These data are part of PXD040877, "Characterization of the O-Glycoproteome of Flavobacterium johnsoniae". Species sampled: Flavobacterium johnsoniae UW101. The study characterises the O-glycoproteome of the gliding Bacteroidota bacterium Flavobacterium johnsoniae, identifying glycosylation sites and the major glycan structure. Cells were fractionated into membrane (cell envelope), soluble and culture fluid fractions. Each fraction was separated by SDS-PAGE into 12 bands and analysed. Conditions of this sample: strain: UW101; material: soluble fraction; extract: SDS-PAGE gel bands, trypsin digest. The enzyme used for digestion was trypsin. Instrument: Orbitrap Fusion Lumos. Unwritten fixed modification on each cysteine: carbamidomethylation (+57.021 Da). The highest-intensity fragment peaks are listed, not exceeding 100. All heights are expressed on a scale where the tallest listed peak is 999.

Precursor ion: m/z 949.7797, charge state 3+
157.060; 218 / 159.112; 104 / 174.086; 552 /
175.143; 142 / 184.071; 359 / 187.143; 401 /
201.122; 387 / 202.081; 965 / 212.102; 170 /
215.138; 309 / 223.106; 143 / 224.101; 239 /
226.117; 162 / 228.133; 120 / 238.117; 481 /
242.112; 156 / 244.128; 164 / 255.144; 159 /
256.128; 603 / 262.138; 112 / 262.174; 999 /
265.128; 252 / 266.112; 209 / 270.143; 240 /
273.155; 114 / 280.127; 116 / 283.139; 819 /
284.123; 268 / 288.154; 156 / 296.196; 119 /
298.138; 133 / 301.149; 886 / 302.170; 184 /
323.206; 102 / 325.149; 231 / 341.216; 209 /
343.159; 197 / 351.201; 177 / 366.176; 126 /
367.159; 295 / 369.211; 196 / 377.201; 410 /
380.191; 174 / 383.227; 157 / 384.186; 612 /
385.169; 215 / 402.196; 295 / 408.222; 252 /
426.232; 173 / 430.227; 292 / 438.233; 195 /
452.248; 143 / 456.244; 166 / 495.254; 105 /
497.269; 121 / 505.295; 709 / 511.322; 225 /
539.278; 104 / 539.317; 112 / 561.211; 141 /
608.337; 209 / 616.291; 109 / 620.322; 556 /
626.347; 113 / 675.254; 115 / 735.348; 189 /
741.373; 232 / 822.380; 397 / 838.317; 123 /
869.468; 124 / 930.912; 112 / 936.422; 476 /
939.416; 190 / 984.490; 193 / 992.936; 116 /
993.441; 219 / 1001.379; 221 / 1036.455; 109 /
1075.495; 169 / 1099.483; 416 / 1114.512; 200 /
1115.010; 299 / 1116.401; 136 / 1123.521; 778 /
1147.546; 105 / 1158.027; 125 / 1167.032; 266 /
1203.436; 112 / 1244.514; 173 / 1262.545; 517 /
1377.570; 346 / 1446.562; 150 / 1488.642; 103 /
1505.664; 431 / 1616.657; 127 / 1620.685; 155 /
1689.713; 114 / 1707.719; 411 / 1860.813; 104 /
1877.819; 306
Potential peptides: unidentified